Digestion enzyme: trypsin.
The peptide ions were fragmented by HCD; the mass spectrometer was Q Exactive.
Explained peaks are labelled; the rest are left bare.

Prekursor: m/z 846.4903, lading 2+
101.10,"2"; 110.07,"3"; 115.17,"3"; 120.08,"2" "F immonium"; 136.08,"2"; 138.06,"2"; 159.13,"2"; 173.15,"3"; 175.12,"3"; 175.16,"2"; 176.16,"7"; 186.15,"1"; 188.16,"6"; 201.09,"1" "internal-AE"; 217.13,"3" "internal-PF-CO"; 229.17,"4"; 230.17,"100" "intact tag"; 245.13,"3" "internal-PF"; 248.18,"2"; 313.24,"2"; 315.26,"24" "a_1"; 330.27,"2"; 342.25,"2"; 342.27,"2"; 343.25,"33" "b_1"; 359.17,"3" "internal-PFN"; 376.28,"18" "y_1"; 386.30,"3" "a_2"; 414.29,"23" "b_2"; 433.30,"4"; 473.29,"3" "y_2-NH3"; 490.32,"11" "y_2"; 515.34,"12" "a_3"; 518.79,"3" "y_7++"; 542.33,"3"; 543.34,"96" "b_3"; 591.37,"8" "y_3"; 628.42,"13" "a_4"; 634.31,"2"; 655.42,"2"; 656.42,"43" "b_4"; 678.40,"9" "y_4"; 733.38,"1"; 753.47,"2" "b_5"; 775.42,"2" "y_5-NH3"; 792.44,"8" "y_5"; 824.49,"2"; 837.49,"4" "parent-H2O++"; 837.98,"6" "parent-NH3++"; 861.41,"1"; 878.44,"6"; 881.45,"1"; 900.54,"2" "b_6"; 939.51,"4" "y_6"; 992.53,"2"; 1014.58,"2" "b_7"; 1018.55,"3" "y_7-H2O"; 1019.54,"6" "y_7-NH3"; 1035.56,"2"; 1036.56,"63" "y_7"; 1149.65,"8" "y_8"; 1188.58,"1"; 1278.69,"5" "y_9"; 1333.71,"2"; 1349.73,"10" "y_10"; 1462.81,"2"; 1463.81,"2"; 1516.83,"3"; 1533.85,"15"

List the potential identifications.
1) [+229.1629]-IAEIPFNSTNK[+229.1629]: 99%

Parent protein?
Sodium/potassium-transporting ATPase subunit alpha (ATP1A1, A0A669D2N8), residues 469 to 479; number of other genes with the same peptide: 4.

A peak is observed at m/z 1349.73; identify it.
The peak at m/z 1349.73 is assigned to y_10, which represents the last 10 residues (AEIPFNSTNK), charge 1+.

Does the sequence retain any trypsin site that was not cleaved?
Zero.